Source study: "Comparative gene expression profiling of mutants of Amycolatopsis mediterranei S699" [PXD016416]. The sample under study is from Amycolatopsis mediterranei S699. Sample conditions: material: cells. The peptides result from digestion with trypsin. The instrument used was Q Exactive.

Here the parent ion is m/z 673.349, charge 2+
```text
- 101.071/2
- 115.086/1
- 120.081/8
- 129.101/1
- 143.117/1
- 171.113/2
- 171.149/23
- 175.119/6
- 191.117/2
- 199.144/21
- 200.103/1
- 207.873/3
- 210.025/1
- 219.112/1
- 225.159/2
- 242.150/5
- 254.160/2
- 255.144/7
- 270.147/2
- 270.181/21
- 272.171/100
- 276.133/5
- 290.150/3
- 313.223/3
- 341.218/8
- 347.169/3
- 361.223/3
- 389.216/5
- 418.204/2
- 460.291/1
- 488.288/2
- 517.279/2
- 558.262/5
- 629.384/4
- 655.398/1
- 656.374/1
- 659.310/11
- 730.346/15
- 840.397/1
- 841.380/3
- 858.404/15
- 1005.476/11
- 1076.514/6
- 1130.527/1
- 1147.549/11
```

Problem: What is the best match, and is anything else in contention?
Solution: VVAAFQATGNDPR (prob. 0.99)

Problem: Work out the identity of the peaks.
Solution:
  272.171 y2
  171.149 a2
  199.144 b2
  270.181 b3
  730.346 y7
  858.404 y8
  1005.476 y9
  659.310 y6
  1147.549 y11
  120.081 imm F
  341.218 b4
  255.144 y2-NH3
  175.119 y1
  1076.514 y10
  558.262 y5
  276.133 internal-FQ
  242.150 internal-VAA
  389.216 internal-VAAF
  841.380 y8-NH3
  313.223 a4
  347.169 internal-AFQ
  290.150 internal-AAF
  488.288 b5
  101.071 imm Q
  171.113 internal-VA
  191.117 internal-AF-CO
  254.160 y2-H2O
  219.112 internal-AF
  460.291 a5
  840.397 y8-H2O
  1130.527 y11-NH3
  200.103 internal-QA
  143.117 internal-VA-CO

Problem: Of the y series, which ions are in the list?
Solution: y1, y2, y5, y6, y7, y8, y9, y10 and y11.

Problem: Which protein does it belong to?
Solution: DNA-directed RNA polymerase subunit beta' (rpoC, A0A9R0U633), residues 298 to 310.